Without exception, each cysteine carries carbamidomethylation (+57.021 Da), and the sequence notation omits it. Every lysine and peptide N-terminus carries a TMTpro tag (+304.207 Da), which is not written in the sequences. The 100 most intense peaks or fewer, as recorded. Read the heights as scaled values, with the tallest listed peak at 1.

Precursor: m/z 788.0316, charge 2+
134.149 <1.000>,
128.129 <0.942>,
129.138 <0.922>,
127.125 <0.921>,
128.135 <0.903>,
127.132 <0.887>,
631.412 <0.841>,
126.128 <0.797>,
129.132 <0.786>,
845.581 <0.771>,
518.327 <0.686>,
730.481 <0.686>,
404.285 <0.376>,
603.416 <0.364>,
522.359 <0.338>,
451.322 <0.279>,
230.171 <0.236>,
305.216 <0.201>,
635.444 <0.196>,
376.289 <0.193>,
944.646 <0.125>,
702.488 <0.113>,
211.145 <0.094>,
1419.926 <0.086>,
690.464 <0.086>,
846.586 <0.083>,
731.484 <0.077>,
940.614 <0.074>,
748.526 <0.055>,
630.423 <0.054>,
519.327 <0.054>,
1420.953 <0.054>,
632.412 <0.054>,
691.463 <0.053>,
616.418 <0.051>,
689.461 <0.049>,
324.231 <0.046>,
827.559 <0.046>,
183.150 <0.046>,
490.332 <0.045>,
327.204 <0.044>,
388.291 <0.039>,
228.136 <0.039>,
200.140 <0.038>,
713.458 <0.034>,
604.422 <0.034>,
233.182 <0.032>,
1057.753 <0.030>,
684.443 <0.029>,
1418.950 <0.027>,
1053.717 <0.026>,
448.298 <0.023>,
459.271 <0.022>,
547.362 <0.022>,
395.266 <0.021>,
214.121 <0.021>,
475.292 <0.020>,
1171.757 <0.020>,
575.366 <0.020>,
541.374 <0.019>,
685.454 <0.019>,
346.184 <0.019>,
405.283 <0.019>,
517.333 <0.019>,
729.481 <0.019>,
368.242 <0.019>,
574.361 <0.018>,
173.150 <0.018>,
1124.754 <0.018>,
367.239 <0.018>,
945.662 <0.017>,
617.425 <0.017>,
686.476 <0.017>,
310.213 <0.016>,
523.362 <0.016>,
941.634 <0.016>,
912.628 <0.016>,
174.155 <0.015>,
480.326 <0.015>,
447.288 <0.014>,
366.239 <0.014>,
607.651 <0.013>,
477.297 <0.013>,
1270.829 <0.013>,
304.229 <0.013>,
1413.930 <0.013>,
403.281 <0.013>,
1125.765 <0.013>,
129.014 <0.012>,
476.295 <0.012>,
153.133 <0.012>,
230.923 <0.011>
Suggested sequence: VNIVPILAK [0.50]; VNIVPLIAK [0.50]
Measured neutral mass: 1574.049 Da
Peak identities (top candidate): {"126.128": "reporter", "127.125": "reporter", "127.132": "reporter", "128.129": "reporter", "128.135": "reporter", "129.132": "reporter", "129.138": "reporter", "134.149": "reporter", "183.150": "int PI-CO", "200.140": "int NI-CO", "211.145": "int PI", "228.136": "int NI", "305.216": "cleaved tag", "310.213": "int IVP", "324.231": "int PIL", "327.204": "int NIV", "376.289": "a1", "395.266": "int PILA", "404.285": "b1", "451.322": "y1", "490.332": "a2", "518.327": "b2", "519.327": "b2 isotope", "522.359": "y2", "523.362": "y2 isotope", "603.416": "a3", "604.422": "a3 isotope", "631.412": "b3", "632.412": "b3 isotope", "635.444": "y3", "702.488": "a4", "713.458": "b4-NH3", "730.481": "b4", "731.484": "b4 isotope", "748.526": "y4", "845.581": "y5", "846.586": "y5 isotope", "912.628": "a6", "940.614": "b6", "944.646": "y6"}

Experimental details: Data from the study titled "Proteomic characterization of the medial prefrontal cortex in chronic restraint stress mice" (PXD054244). The sample analysed here came from Mus musculus. Sample details: material: medial prefrontal cortex. Digestion: trypsin. Measured on Orbitrap Fusion Lumos.